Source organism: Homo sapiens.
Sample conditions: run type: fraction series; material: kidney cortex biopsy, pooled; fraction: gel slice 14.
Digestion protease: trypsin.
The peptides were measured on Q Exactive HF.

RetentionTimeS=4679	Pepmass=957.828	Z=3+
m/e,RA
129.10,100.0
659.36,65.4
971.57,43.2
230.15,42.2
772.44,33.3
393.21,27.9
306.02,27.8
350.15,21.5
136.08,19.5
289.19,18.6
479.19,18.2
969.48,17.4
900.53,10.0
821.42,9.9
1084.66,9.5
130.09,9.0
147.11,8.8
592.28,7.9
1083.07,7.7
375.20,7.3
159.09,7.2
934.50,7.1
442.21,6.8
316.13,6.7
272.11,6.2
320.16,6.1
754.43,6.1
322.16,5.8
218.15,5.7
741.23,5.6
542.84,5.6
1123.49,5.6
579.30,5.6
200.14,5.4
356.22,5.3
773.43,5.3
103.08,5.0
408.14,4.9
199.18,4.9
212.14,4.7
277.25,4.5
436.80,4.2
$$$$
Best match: TKYWELIYEDSMDLIAKLPC(+71.04)VAAK (confidence 0.70)
Annotation:
ion	m/z
y1-H2O	129.10
y1-NH3	130.09
Imm-Y	136.08
y1	147.11
Imm-W	159.09
y2-H2O	200.14
b2-H2O	212.14
y2	218.15
b2	230.15
internal PC(+71.04)	272.11
y3	289.19
internal WE	316.13
internal YW-CO	322.16
internal YW	350.15
internal ELI	356.22
b3-H2O	375.20
b3	393.21
internal YED	408.14
internal PC(+71.04)VA	442.21
internal YWE	479.19
b4	579.30
internal YWEL	592.28
y6	659.36
y7	772.44
b6	821.42
y8	900.53
b7	934.50
y17^2	969.48
y9	971.57
y10	1084.66